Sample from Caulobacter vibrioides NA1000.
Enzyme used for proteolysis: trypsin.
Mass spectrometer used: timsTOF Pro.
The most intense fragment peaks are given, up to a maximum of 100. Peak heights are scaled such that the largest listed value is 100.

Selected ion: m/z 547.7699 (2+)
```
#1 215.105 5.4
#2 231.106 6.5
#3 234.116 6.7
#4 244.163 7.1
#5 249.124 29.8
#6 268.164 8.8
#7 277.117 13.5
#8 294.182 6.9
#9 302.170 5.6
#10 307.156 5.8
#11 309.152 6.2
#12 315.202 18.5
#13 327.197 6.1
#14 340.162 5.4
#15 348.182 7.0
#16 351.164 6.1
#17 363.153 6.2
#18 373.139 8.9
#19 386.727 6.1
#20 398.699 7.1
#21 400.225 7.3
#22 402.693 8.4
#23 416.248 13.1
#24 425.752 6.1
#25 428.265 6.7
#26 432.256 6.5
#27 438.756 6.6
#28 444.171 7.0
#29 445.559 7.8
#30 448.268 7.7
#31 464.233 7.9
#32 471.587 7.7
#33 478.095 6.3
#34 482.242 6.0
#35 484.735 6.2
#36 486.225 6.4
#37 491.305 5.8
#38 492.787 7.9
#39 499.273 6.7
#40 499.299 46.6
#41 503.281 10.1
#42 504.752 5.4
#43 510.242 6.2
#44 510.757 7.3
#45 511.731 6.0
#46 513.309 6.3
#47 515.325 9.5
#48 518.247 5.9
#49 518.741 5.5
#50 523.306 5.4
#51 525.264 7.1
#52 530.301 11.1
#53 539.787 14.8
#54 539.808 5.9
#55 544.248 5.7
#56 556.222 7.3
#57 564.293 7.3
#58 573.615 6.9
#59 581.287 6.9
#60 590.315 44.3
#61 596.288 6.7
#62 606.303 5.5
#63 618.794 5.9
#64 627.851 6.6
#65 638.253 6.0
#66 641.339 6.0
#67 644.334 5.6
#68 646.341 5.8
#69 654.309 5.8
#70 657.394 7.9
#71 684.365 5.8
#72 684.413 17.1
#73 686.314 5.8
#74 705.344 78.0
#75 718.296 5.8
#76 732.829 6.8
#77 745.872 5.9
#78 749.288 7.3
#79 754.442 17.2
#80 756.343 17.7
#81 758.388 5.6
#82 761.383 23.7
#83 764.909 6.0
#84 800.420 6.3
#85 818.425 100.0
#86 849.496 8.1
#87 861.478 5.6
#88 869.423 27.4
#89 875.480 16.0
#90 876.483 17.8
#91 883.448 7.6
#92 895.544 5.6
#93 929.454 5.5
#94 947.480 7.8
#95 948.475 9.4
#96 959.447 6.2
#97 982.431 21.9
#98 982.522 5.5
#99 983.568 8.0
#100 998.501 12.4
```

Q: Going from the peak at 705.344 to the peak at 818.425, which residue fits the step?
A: Delta = 113.081; match: leucine or isoleucine (L/I) (residue mass 113.084).

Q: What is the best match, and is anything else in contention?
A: FEIDSSTAPK, probability 0.99

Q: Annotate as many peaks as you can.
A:
- 244.163: y2
- 249.124: a2
- 277.117: b2
- 315.202: y3
- 416.248: y4
- 503.281: y5
- 590.315: y6
- 705.344: y7
- 800.420: y8-H2O
- 818.425: y8
- 929.454: y9-H2O
- 947.480: y9
- 948.475: y9 13C

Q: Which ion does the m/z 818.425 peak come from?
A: Peak at m/z 818.425, assigned y8: the last 8 residues (IDSSTAPK), charge 1+.

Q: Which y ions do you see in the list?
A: y2, y3, y4, y5, y6, y7, y8 and y9.